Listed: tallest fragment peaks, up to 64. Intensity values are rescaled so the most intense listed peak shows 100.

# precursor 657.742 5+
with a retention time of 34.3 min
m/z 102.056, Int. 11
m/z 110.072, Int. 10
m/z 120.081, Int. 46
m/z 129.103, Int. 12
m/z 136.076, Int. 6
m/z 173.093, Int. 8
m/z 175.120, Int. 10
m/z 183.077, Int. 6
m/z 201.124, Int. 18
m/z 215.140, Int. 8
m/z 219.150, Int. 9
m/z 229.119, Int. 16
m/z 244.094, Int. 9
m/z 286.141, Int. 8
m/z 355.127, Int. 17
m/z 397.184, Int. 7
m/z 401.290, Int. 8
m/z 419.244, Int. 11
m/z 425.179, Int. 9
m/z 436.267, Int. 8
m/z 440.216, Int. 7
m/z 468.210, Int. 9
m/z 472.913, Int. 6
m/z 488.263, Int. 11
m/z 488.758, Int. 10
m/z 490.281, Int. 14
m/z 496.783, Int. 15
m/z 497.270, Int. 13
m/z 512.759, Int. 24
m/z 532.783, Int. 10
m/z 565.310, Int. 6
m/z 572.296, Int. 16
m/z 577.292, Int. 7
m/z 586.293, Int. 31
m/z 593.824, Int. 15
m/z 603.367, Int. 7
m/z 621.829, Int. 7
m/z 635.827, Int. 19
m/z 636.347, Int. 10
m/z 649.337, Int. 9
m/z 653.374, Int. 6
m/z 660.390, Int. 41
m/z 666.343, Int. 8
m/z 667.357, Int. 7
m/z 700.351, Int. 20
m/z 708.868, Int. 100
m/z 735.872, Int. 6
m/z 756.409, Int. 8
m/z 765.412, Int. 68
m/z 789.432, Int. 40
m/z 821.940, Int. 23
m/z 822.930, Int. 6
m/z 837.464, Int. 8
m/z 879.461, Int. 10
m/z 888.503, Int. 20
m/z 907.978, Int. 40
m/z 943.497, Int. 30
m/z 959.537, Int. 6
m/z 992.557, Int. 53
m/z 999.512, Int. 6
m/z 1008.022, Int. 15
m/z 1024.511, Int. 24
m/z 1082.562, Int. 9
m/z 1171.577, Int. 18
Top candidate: GKHITVTDGDFVEAGDLLTEGHPELHDILR
How sure: secure
Chemical formula: C144H226N40O48
Calculated monoisotopic mass: 3283.6473 Da
Matched intensity: 68%
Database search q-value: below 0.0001
Protein match: DNA-directed RNA polymerase subunit beta' (rpoC, Q727C6)
Residues: 1181-1210
Protein's organism: Nitratidesulfovibrio vulgaris
Order not fixed by the main ion series: G1-I4, T5-D10, D16-L17, T19-E20, P23-L25, H26-D27
Ion assignments:
m/z 102.056, Int. 11 Imm-E
m/z 110.072, Int. 10 Imm-H
m/z 120.081, Int. 46 Imm-F
m/z 129.103, Int. 12 n/a
m/z 136.076, Int. 6 n/a
m/z 173.093, Int. 8 n/a
m/z 175.120, Int. 10 y1
m/z 183.077, Int. 6 n/a
m/z 201.124, Int. 18 int TV
m/z 215.140, Int. 8 int IT
m/z 219.150, Int. 9 n/a
m/z 229.119, Int. 16 int VE
m/z 244.094, Int. 9 int AGD
m/z 286.141, Int. 8 int GDL
m/z 355.127, Int. 17 n/a
m/z 397.184, Int. 7 n/a
m/z 401.290, Int. 8 y3
m/z 419.244, Int. 11 b4-17
m/z 425.179, Int. 9 int TEGH
m/z 436.267, Int. 8 b4
m/z 440.216, Int. 7 n/a
m/z 468.210, Int. 9 n/a
m/z 472.913, Int. 6 y12^3
m/z 488.263, Int. 11 n/a
m/z 488.758, Int. 10 n/a
m/z 490.281, Int. 14 n/a
m/z 496.783, Int. 15 y8^2
m/z 497.270, Int. 13 n/a
m/z 512.759, Int. 24 b10^2
m/z 532.783, Int. 10 n/a
m/z 565.310, Int. 6 y9^2
m/z 572.296, Int. 16 n/a
m/z 577.292, Int. 7 b11-18^2
m/z 586.293, Int. 31 b11^2
m/z 593.824, Int. 15 y10^2
m/z 603.367, Int. 7 n/a
m/z 621.829, Int. 7 n/a
m/z 635.827, Int. 19 b12^2
m/z 636.347, Int. 10 y5-17
m/z 649.337, Int. 9 y11-18^2
m/z 653.374, Int. 6 y5
m/z 660.390, Int. 41 n/a
m/z 666.343, Int. 8 n/a
m/z 667.357, Int. 7 n/a
m/z 700.351, Int. 20 b13^2
m/z 708.868, Int. 100 y12^2
m/z 735.872, Int. 6 b14^2
m/z 756.409, Int. 8 y13-18^2
m/z 765.412, Int. 68 y13^2
m/z 789.432, Int. 40 n/a
m/z 821.940, Int. 23 n/a
m/z 822.930, Int. 6 n/a
m/z 837.464, Int. 8 n/a
m/z 879.461, Int. 10 y15^2
m/z 888.503, Int. 20 n/a
m/z 907.978, Int. 40 y16^2
m/z 943.497, Int. 30 y17^2
m/z 959.537, Int. 6 n/a
m/z 992.557, Int. 53 y8
m/z 999.512, Int. 6 y18-17^2
m/z 1008.022, Int. 15 y18^2
m/z 1024.511, Int. 24 b10
m/z 1082.562, Int. 9 n/a
m/z 1171.577, Int. 18 b11
Likely co-fragmented peptide: LGHYPVVASSAVEGIAMLR, 3+, precursor 657.36. Ions: 490.28 (y4), 603.37 (y5), 660.39 (y6), 667.36 (b6), 789.43 (y7), 837.46 (b8), 888.50 (y8), 959.54 (y9), 1082.56 (b11)

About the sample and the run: Species listed for the study: Nitratidesulfovibrio vulgaris str. Hildenborough and Methanococcus maripaludis S2. The sample: material: whole cells; medium: CCMA medium, anaerobic, 37 °C; time: stationary phase. Proteins were subjected to digestion with trypsin. Tandem mass spectra were obtained on Orbitrap Exploris 480 by means of HCD fragmentation.